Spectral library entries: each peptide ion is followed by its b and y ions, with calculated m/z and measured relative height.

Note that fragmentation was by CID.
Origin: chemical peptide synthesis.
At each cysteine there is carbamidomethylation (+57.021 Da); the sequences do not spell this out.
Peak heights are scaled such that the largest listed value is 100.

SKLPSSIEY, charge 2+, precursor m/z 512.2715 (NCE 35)
182.08	34	y1
216.13	40	b2
311.12	28	y2
329.22	32	b3
357.21	2	b7²⁺
421.73	27	b8²⁺
424.21	4	y3
426.27	15	b4
598.27	7	y5
600.34	7	b6
695.32	67	y6
713.42	52	b7
808.41	75	y7
842.46	100	b8

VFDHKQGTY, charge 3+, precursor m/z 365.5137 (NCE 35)
182.08	10	y1
247.14	3	b2
250.12	3	b4²⁺
283.13	1	y2
340.15	1	y3
424.70	20	y7²⁺
457.23	16	b8²⁺
468.21	1	y4
498.23	100	y8²⁺
499.23	45	b4
596.30	1	y5

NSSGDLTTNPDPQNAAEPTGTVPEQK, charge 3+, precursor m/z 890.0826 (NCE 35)
275.17	2	y2
351.20	2	y6²⁺
379.71	2	y7²⁺
404.21	2	y3
430.23	4	y8²⁺
461.16	4	b5
478.76	29	y9²⁺
501.27	92	y4
543.28	9	y10²⁺
574.25	13	b6
578.80	2	y11²⁺
600.34	12	y5
614.31	8	y12²⁺
671.34	11	y13²⁺
675.29	12	b7
701.38	11	y6
735.37	4	y14²⁺
758.40	26	y7
776.34	17	b8
783.89	52	y15²⁺
841.41	9	y16²⁺
859.45	15	y8
889.93	2	y17²⁺
946.95	41	y18²⁺
956.50	100	y9
987.44	5	b10
997.48	9	y19²⁺
1048.00	20	y20²⁺
1085.55	29	y10
1102.46	18	b11
1104.54	9	y21²⁺
1156.58	22	y11
1162.06	2	y22²⁺
1190.57	4	y23²⁺
1227.62	5	y12
1277.60	2	y25²⁺
1327.58	4	b13
1341.66	4	y13
1512.66	3	b15
1583.69	8	b16
1712.74	20	b17

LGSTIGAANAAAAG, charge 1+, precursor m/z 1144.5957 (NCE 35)
474.23	1	y6
545.27	1	y7
600.34	1	b7
616.30	1	y8
671.37	3	b8
673.33	13	y9
785.42	10	b9
786.41	10	y10
856.45	30	b10
887.46	3	y11
927.49	41	b11
974.49	3	y12
998.53	63	b12
1069.56	100	b13

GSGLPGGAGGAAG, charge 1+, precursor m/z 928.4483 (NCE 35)
460.22	1	y7
526.26	1	b7
597.30	5	b8
614.29	100	y9
654.32	1	b9
711.34	3	b10
727.37	3	y10
782.38	16	b11
784.39	5	y11
853.42	43	b12

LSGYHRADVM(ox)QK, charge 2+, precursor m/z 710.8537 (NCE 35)
275.17	9	y2
393.21	9	b7²⁺
422.21	14	y3
500.75	5	y8²⁺
521.28	59	y4
558.27	14	b5
573.77	18	b10²⁺
582.28	9	y9²⁺
610.80	27	y10²⁺
636.30	9	y5
637.80	32	b11²⁺
654.31	14	y11²⁺
863.44	9	y7
900.43	100	b8
999.50	27	b9
1000.50	23	y8
1146.54	14	b10